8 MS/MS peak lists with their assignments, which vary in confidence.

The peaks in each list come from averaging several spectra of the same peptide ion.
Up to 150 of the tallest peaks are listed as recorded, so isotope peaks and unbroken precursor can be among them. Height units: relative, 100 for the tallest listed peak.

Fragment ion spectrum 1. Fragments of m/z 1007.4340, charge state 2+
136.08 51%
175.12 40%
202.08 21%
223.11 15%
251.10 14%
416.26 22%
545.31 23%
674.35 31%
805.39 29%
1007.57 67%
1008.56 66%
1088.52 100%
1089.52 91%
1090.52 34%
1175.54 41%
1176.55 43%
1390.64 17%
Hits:
- YSNSN(deam)GSQSPWMEEQIR 75%
- YSN(deam)SNGSQSPWMEEQIR 25%
Source protein: Protein SopA (sopA, P62556)
Ion assignments, assuming the first: 136.08 = Imm-Y, 175.12 = y1, 202.08 = internal SN, 223.11 = a2, 251.10 = b2, 416.26 = y3, 545.31 = y4, 674.35 = y5, 805.39 = y6, 1088.52 = y8, 1089.52 = y8+i, 1090.52 = y8+2i, 1390.64 = y11

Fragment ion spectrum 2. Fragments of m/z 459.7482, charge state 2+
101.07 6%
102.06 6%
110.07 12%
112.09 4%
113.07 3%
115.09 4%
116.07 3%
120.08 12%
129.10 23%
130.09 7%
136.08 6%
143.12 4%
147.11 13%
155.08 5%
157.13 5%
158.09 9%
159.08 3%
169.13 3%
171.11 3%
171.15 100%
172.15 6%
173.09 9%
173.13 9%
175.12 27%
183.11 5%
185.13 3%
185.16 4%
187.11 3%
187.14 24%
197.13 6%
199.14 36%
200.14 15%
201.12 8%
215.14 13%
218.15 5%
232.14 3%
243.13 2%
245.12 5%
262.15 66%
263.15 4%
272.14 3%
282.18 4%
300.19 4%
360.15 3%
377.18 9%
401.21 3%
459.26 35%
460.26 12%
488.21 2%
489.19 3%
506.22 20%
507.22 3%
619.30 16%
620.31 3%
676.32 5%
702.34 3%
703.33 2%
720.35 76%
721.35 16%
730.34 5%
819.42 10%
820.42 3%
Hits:
- VVTLEDSR 99%
Calculated monoisotopic mass: 917.4818 Da; Source protein: Uncharacterized protein YggN (yggN, P0ADS9)
Ion assignments: 102.06 = Imm-E, 112.09 = Imm-R-NH3, 158.09 = y1-NH3, 171.15 = a2, 172.15 = a2+i, 173.13 = internal VT-CO, 175.12 = y1, 183.11 = internal VT-H2O, 187.14 = internal TL-CO, 197.13 = internal TL-H2O, 199.14 = b2, 201.12 = internal VT, 215.14 = internal TL, 243.13 = internal LE, 245.12 = y2-NH3, 262.15 = y2, 263.15 = y2+i, 282.18 = b3-H2O, 300.19 = b3, 360.15 = y3-NH3, 377.18 = y3, 401.21 = y7-H2O²⁺, 488.21 = y4-H2O, 489.19 = y4-NH3, 506.22 = y4, 507.22 = y4+i, 619.30 = y5, 620.31 = y5+i, 702.34 = y6-H2O, 703.33 = y6-NH3, 720.35 = y6, 721.35 = y6+i, 819.42 = y7, 820.42 = y7+i

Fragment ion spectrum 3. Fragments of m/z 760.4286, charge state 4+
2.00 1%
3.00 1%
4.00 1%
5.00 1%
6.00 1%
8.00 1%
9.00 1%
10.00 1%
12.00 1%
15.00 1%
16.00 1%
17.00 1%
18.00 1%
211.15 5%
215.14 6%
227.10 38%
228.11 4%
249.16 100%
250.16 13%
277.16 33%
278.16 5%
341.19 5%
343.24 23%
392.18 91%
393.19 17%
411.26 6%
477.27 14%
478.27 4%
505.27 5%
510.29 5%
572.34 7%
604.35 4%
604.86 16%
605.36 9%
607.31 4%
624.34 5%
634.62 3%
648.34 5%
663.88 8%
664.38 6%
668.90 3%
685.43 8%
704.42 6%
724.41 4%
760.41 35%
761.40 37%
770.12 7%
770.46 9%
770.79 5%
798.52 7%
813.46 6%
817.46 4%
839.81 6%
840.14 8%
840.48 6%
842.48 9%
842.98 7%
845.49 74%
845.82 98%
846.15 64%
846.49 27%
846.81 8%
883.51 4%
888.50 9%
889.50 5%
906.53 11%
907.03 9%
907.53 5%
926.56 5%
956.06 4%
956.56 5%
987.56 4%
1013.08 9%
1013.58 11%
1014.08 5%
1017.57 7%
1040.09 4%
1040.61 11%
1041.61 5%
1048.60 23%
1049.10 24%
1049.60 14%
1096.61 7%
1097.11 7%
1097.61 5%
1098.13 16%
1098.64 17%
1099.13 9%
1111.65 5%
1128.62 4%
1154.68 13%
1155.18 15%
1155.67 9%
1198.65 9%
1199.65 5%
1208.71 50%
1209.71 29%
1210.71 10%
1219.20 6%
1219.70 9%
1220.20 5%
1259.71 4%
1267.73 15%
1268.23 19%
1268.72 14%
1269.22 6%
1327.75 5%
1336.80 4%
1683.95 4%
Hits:
- YIDIPELVANVKFEAKPANQLLTQPVK 99%
Calculated monoisotopic mass: 3037.6852 Da; Source protein: Mannose-6-phosphate isomerase (manA, P00946)
Ion assignments: 211.15 = internal IP, 215.14 = internal LT, 227.10 = internal PE, 228.11 = internal PE+i, 249.16 = a2, 250.16 = a2+i, 277.16 = b2, 278.16 = b2+i, 343.24 = y3, 392.18 = b3, 393.19 = b3+i, 477.27 = a4, 478.27 = a4+i, 505.27 = b4, 510.29 = internal PELVA, 572.34 = y5, 604.86 = y11²⁺, 605.36 = y11²⁺+i, 624.34 = internal PELVAN, 668.90 = y12²⁺, 685.43 = y6, 704.42 = y13²⁺, 770.12 = y21³⁺, 770.46 = y21³⁺+i, 770.79 = y21³⁺+2i, 798.52 = y7, 842.48 = y15²⁺, 842.98 = y15²⁺+i, 845.49 = y23³⁺, 845.82 = y23³⁺+i, 846.15 = y23³⁺+2i, 846.49 = y23³⁺+3i, 906.53 = y16²⁺, 907.03 = y16²⁺+i, 907.53 = y16²⁺+2i, 926.56 = y8, 956.06 = y17²⁺, 956.56 = y17²⁺+i, 1013.08 = y18²⁺, 1013.58 = precursor³⁺, 1040.09 = y19-NH3²⁺, 1040.61 = y9, 1041.61 = y9+i, 1048.60 = y19²⁺, 1049.10 = y19²⁺+i, 1049.60 = y19²⁺+2i, 1098.13 = y20²⁺, 1098.64 = y20²⁺+i, 1099.13 = y20²⁺+2i, 1111.65 = y10, 1154.68 = y21²⁺, 1155.18 = y21²⁺+i, 1155.67 = y21²⁺+2i, 1208.71 = y11, 1209.71 = y11+i, 1210.71 = y11+2i, 1219.20 = y22²⁺, 1219.70 = y22²⁺+i, 1220.20 = y22²⁺+2i, 1267.73 = y23²⁺, 1268.23 = y23²⁺+i, 1268.72 = y23²⁺+2i, 1269.22 = y23²⁺+3i, 1336.80 = y12, 1683.95 = y15

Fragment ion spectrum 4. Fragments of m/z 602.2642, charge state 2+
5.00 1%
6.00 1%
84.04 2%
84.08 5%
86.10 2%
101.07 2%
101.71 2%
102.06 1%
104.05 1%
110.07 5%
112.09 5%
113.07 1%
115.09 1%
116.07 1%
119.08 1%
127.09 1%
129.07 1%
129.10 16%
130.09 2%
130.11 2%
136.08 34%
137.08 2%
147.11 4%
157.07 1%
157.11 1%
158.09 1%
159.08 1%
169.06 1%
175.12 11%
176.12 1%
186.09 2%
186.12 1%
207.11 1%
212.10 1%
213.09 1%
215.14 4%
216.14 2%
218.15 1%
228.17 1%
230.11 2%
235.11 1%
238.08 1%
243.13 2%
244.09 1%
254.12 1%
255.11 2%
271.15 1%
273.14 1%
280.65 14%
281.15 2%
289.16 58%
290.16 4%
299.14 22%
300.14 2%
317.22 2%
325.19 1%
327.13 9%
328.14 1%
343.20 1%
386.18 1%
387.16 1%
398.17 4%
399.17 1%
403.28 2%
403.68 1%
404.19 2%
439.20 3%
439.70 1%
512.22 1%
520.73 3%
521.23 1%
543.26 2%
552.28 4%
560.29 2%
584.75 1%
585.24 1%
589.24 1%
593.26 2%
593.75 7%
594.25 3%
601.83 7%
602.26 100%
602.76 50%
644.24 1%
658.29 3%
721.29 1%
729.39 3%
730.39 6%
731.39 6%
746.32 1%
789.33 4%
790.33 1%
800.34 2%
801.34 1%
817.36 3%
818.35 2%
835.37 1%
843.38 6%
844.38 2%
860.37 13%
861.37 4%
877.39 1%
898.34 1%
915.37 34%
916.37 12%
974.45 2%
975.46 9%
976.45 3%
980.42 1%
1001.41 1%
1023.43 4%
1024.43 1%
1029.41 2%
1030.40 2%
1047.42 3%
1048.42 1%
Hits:
- YYAMDRDNR 99%
Calculated monoisotopic mass: 1202.5139 Da; Source protein: 2,3-bisphosphoglycerate-independent phosphoglycerate mutase (gpmI, P37689)
Ion assignments: 104.05 = Imm-M, 112.09 = Imm-R-NH3, 136.08 = Imm-Y, 137.08 = Imm-Y+i, 157.11 = y1-H2O, 158.09 = y1-NH3, 175.12 = y1, 176.12 = y1+i, 207.11 = internal YA-CO, 235.11 = internal YA, 271.15 = y2-H2O, 280.65 = y4²⁺, 281.15 = y4²⁺+i, 289.16 = y2, 290.16 = y2+i, 299.14 = a2, 300.14 = a2+i, 327.13 = b2, 328.14 = b2+i, 386.18 = y3-H2O, 387.16 = y3-NH3, 398.17 = b3, 399.17 = b3+i, 403.68 = y6²⁺, 404.19 = y3, 439.20 = y7²⁺, 439.70 = y7²⁺+i, 512.22 = y8-NH3²⁺, 520.73 = y8²⁺, 521.23 = y8²⁺+i, 543.26 = y4-NH3, 560.29 = y4, 593.26 = precursor-H2O²⁺, 593.75 = precursor-NH3²⁺, 594.25 = precursor-NH3²⁺+i, 602.26 = precursor²⁺, 602.76 = precursor²⁺+i, 644.24 = b5, 658.29 = y5-NH3, 789.33 = y6-NH3, 790.33 = y6-NH3+i, 800.34 = b6, 801.34 = b6+i, 860.37 = y7-NH3, 861.37 = y7-NH3+i, 877.39 = y7, 898.34 = b7-NH3, 915.37 = b7, 916.37 = b7+i, 1001.41 = a8, 1023.43 = y8-NH3, 1024.43 = y8-NH3+i, 1029.41 = b8, 1030.40 = b8+i

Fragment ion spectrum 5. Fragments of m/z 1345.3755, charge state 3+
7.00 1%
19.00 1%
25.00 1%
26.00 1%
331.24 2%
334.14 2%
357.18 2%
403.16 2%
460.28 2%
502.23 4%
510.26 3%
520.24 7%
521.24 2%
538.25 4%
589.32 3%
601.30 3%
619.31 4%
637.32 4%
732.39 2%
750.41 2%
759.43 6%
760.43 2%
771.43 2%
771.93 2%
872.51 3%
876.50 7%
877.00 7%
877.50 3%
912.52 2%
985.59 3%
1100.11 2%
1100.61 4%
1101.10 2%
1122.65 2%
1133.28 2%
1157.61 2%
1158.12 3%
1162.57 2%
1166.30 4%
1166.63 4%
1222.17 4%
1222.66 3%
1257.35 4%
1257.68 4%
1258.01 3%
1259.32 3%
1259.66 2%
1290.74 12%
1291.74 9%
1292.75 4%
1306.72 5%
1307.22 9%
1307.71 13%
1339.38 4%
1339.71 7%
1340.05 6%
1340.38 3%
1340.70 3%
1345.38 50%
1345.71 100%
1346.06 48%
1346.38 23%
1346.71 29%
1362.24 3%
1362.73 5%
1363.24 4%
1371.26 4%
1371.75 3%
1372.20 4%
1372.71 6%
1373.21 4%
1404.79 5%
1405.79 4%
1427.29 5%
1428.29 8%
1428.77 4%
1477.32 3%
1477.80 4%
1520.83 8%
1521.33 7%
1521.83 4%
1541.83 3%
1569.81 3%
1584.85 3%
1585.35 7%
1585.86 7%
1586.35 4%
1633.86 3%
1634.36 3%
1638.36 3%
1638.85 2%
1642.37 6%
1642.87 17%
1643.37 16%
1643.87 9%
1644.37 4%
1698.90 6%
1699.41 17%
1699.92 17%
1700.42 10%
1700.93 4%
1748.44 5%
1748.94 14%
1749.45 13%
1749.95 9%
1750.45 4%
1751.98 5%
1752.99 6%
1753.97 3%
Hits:
- YTSSVVIDESVIQ(deam)GIKDAASFAPLHNPAHLIGIEEALK 99%
Calculated monoisotopic mass: 4033.1048 Da; Source protein: Acetate kinase (ackA, P0A6A3)
Ion assignments: 331.24 = y3, 334.14 = b3-H2O, 460.28 = y4, 510.26 = a5, 520.24 = b5-H2O, 521.24 = b5-H2O+i, 538.25 = b5, 589.32 = y5, 619.31 = b6-H2O, 637.32 = b6, 732.39 = b7-H2O, 750.41 = b7, 759.43 = y7, 760.43 = y7+i, 771.43 = y14²⁺, 771.93 = y14²⁺+i, 872.51 = y8, 876.50 = y16²⁺, 877.00 = y16²⁺+i, 877.50 = y16²⁺+2i, 985.59 = y9, 1100.11 = y21²⁺, 1100.61 = y21²⁺+i, 1101.10 = y21²⁺+2i, 1122.65 = y10, 1157.61 = y22²⁺, 1158.12 = y22²⁺+i, 1162.57 = b11-H2O, 1257.35 = y36³⁺, 1257.68 = y36³⁺+i, 1258.01 = y36³⁺+2i, 1290.74 = y12, 1291.74 = y12+i, 1292.75 = y12+2i, 1306.72 = y25²⁺, 1307.22 = y25²⁺+i, 1307.71 = y25²⁺+2i, 1339.38 = precursor-H2O³⁺, 1339.71 = precursor-H2O³⁺+i, 1340.05 = precursor-H2O³⁺+2i, 1340.38 = precursor-H2O³⁺+3i, 1345.38 = precursor³⁺, 1345.71 = precursor³⁺+i, 1346.06 = precursor³⁺+2i, 1346.38 = precursor³⁺+3i, 1362.24 = y26-H2O²⁺, 1362.73 = y26-H2O²⁺+i, 1363.24 = y26-H2O²⁺+2i, 1371.26 = y26²⁺, 1371.75 = y26²⁺+i, 1404.79 = y13, 1405.79 = y13+i, 1477.32 = y28²⁺, 1477.80 = y28²⁺+i, 1520.83 = y29²⁺, 1521.33 = y29²⁺+i, 1521.83 = y29²⁺+2i, 1585.35 = y30²⁺, 1585.86 = y30²⁺+i, 1586.35 = y30²⁺+2i, 1633.86 = y31-H2O²⁺, 1634.36 = y31-H2O²⁺+i, 1638.36 = b31²⁺, 1638.85 = b31²⁺+i, 1642.87 = y31²⁺, 1643.37 = y31²⁺+i, 1643.87 = y31²⁺+2i, 1644.37 = y31²⁺+3i, 1699.41 = y32²⁺, 1699.92 = y32²⁺+i, 1700.42 = y32²⁺+2i, 1700.93 = y32²⁺+3i, 1748.94 = y33²⁺, 1749.45 = y33²⁺+i, 1749.95 = y33²⁺+2i, 1750.45 = y33²⁺+3i, 1751.98 = y16, 1752.99 = y16+i, 1753.97 = y16+2i

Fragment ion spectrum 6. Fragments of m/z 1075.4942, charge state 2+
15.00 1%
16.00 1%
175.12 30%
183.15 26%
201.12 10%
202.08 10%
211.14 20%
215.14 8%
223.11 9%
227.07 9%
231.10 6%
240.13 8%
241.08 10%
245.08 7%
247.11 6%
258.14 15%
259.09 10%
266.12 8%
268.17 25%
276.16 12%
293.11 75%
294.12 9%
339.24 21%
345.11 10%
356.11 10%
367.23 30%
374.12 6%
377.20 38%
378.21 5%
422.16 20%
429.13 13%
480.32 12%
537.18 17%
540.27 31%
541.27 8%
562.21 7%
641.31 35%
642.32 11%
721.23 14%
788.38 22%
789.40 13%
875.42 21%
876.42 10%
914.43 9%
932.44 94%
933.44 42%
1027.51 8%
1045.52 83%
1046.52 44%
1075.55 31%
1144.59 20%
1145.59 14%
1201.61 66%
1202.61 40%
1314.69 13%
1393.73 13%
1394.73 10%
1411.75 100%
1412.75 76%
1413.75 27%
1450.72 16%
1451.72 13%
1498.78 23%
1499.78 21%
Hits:
- YEEDN(deam)SPLGVIGSFTYTEK 99%
Calculated monoisotopic mass: 2148.9739 Da; Source protein: Outer membrane protein X (ompX, P0A917)
Ion assignments: 183.15 = internal PL-CO, 211.14 = internal PL, 227.07 = internal ED-H2O, 231.10 = internal TE, 241.08 = internal EE-H2O, 245.08 = internal ED, 258.14 = y2-H2O, 259.09 = internal EE, 268.17 = internal PLG, 276.16 = y2, 293.11 = b2, 294.12 = b2+i, 356.11 = internal EED-H2O, 367.23 = internal PLGV, 374.12 = internal EED, 377.20 = y3, 378.21 = y3+i, 422.16 = b3, 480.32 = internal PLGVI, 537.18 = b4, 540.27 = y4, 541.27 = y4+i, 641.31 = y5, 642.32 = y5+i, 721.23 = b6-H2O, 788.38 = y6, 789.40 = y6+i, 875.42 = y7, 876.42 = y7+i, 914.43 = y8-H2O, 932.44 = y8, 933.44 = y8+i, 1027.51 = y9-H2O, 1045.52 = y9, 1046.52 = y9+i, 1144.59 = y10, 1145.59 = y10+i, 1201.61 = y11, 1202.61 = y11+i, 1314.69 = y12, 1393.73 = y13-H2O, 1394.73 = y13-H2O+i, 1411.75 = y13, 1412.75 = y13+i, 1413.75 = y13+2i, 1498.78 = y14, 1499.78 = y14+i

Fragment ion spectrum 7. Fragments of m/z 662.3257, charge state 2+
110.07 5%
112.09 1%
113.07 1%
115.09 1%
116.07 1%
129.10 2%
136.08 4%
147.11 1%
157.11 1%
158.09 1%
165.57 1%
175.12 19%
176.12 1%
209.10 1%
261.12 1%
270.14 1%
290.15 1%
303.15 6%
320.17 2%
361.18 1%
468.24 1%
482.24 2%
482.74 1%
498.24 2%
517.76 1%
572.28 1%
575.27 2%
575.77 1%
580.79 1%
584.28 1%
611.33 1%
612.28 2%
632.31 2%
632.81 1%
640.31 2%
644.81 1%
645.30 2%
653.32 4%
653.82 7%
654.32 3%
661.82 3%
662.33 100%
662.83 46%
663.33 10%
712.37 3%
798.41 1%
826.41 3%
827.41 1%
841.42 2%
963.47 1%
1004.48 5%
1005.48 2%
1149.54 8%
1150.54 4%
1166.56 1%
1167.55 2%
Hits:
- YRYETLHADR 99%
Calculated monoisotopic mass: 1322.6367 Da; Source protein: Arginine--tRNA ligase (argS, P11875)
Ion assignments: 110.07 = Imm-H, 112.09 = Imm-R-NH3, 136.08 = Imm-Y, 157.11 = y1-H2O, 158.09 = y1-NH3, 175.12 = y1, 176.12 = y1+i, 209.10 = internal HA, 290.15 = y2, 303.15 = b2-NH3, 320.17 = b2, 361.18 = y3, 482.24 = b7²⁺, 482.74 = b7²⁺+i, 498.24 = y4, 517.76 = b8²⁺, 572.28 = y9-NH3²⁺, 575.27 = b9²⁺, 575.77 = b9²⁺+i, 580.79 = y9²⁺, 584.28 = a4, 611.33 = y5, 612.28 = b4, 653.32 = precursor-H2O²⁺, 653.82 = precursor-NH3²⁺, 654.32 = precursor-NH3²⁺+i, 662.33 = precursor²⁺, 662.83 = precursor²⁺+i, 663.33 = precursor²⁺+2i, 712.37 = y6, 798.41 = a6, 826.41 = b6, 827.41 = b6+i, 841.42 = y7, 963.47 = b7, 1004.48 = y8, 1005.48 = y8+i, 1149.54 = b9, 1150.54 = b9+i

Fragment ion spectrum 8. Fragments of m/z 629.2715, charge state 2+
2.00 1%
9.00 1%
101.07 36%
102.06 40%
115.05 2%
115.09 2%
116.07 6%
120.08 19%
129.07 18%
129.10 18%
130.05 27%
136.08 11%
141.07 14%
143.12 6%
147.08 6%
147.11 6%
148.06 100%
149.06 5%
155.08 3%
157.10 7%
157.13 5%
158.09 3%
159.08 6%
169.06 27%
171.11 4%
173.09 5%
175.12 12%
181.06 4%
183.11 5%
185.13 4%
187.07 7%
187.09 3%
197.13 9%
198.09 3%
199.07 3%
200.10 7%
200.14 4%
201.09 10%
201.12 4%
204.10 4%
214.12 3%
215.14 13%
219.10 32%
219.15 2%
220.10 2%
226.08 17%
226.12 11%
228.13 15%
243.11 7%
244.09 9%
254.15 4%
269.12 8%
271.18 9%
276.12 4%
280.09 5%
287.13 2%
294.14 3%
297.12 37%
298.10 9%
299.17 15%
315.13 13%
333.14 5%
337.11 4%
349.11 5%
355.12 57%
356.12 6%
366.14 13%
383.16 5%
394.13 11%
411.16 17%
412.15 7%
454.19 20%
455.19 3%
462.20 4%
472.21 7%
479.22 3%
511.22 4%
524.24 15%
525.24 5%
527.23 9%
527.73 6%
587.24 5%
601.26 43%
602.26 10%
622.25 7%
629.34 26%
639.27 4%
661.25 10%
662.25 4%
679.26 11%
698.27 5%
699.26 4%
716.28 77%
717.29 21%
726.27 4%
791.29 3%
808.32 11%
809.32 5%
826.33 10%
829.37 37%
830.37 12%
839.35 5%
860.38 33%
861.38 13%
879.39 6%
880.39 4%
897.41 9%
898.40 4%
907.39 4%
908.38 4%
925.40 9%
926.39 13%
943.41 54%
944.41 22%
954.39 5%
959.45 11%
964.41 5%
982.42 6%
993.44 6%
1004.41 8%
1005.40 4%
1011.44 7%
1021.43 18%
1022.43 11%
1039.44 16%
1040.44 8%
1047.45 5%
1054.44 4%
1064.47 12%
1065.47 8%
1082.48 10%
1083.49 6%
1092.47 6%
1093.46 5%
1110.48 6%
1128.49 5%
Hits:
- EGQNLDFVGGAE with a sodium ion in place of a proton (+21.982 Da); the site is not settled 99%
Source protein: Large ribosomal subunit protein uL23 (rplW, P0ADZ0)
Ion assignments: 101.07 = Imm-Q, 102.06 = a1, 115.05 = internal GG, 120.08 = Imm-F, 129.07 = internal GA, 129.10 = internal VG-CO, 130.05 = y1-H2O, 148.06 = y1, 149.06 = y1+i, 157.10 = internal VG, 159.08 = a2, 169.06 = b2-H2O, 187.07 = b2, 200.14 = internal NL-CO, 201.09 = y2-H2O, 214.12 = internal VGG, 219.10 = y2, 220.10 = y2+i, 228.13 = internal NL, 243.11 = internal QN, 276.12 = y3, 287.13 = a3, 297.12 = b3-H2O, 315.13 = b3, 333.14 = y4, 411.16 = b4-H2O, 412.15 = b4-NH3, 524.24 = b5-H2O, 525.24 = b5-H2O+i, 661.25 = b6-H2O, 662.25 = b6-H2O+i, 679.26 = b6, 698.27 = y7-H2O, 716.28 = y7, 717.29 = y7+i, 808.32 = b7-H2O, 809.32 = b7-H2O+i, 826.33 = b7, 829.37 = y8, 830.37 = y8+i, 897.41 = a8, 898.40 = a8+i, 907.39 = b8-H2O, 908.38 = b8-H2O+i, 925.40 = b8, 926.39 = y9-NH3, 943.41 = y9, 944.41 = y9+i, 964.41 = b9-H2O, 982.42 = b9, 1011.44 = a10, 1021.43 = b10-H2O, 1022.43 = b10-H2O+i, 1039.44 = b10, 1040.44 = b10+i, 1054.44 = y10-NH3, 1082.48 = a11, 1083.49 = a11+i, 1092.47 = b11-H2O, 1093.46 = b11-H2O+i, 1110.48 = b11, 1128.49 = y11

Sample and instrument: Sample from Escherichia coli. The data were collected using HCD fragmentation.